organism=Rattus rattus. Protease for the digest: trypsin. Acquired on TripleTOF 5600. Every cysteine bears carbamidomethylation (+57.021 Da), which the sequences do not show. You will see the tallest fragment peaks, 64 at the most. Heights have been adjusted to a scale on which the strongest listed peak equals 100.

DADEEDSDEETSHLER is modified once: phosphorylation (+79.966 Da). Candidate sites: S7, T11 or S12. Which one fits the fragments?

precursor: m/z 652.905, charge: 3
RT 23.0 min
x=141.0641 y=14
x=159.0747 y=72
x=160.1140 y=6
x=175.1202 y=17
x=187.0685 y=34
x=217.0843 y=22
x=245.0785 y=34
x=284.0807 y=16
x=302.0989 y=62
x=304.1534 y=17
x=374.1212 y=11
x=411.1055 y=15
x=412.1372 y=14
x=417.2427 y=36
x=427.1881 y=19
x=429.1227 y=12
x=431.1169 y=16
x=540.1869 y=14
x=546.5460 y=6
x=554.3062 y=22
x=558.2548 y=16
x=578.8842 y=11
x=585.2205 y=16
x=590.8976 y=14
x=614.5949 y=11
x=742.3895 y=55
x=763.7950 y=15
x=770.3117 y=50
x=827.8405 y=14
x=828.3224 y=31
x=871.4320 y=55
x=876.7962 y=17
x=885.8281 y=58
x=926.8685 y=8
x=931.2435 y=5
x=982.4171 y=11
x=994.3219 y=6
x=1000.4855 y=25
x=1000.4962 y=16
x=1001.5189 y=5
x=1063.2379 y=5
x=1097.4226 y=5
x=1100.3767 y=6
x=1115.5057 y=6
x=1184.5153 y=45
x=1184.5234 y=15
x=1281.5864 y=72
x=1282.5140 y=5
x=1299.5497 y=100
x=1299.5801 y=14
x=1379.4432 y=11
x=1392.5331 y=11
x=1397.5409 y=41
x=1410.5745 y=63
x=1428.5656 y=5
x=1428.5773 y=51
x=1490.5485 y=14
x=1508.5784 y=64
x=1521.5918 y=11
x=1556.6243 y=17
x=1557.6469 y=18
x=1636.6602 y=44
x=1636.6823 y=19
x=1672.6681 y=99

When tested against y6 at 742.3895, y7 at 871.4320 and y8 at 1000.4855, the placement at S7 holds and the placement at T11 does not. y6 at 742.3895, y7 at 871.4320 and y8 at 1000.4855 can be explained by S7 but not by S12. Result: site S7, DADEEDS(+79.97)DEETSHLER.

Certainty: confident, 99%
Marked peaks: 175.1202 (y1), 417.2427 (y3), 554.3062 (y4), 742.3895 (y6), 871.4320 (y7), 1000.4855 (y8), 1115.5057 (y9), 558.2548 (y9^2), 1282.5140 (y10), 1397.5409 (y11), 763.7950 (y12^2), 828.3224 (y13^2), 885.8281 (y14^2), 187.0685 (b2), 302.0989 (b3), 1184.5153 (y10-H3PO4), 1299.5497 (y11-H3PO4), 1428.5773 (y12-H3PO4), 1508.5784 (y12-H2O), 1557.6469 (y13-H3PO4), 1672.6681 (y14-H3PO4), 159.0747 (a2), 217.0843 (int DE-CO), 245.0785 (int DE), 374.1212 (int DEE)